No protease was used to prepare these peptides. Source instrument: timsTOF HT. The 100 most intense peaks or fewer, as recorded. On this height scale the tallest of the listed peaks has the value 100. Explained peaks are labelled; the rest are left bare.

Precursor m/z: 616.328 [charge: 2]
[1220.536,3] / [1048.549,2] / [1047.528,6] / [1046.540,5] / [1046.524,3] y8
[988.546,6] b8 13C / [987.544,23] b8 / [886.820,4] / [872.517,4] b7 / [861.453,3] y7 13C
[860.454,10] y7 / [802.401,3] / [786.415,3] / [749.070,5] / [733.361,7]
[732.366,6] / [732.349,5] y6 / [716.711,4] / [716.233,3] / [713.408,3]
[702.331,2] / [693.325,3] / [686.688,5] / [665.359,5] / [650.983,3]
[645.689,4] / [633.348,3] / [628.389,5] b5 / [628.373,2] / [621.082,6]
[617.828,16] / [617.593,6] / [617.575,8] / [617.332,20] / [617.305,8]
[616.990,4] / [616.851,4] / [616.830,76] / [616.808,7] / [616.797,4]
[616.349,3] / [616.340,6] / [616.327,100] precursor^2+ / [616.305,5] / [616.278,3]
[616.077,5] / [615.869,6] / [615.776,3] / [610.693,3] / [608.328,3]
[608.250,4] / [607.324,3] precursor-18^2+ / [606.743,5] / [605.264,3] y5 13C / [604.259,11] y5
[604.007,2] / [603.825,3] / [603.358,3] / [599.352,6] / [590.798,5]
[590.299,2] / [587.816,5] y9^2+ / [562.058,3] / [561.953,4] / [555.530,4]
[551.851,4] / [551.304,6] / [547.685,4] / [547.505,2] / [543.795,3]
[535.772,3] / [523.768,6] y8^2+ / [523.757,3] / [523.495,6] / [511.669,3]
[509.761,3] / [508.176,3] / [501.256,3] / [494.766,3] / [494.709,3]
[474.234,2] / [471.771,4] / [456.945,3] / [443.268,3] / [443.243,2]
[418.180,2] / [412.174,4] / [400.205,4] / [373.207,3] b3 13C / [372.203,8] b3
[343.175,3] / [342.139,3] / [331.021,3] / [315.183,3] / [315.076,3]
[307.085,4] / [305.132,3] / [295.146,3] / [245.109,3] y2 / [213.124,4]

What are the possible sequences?
GKWKKPFDPE
Confidence: high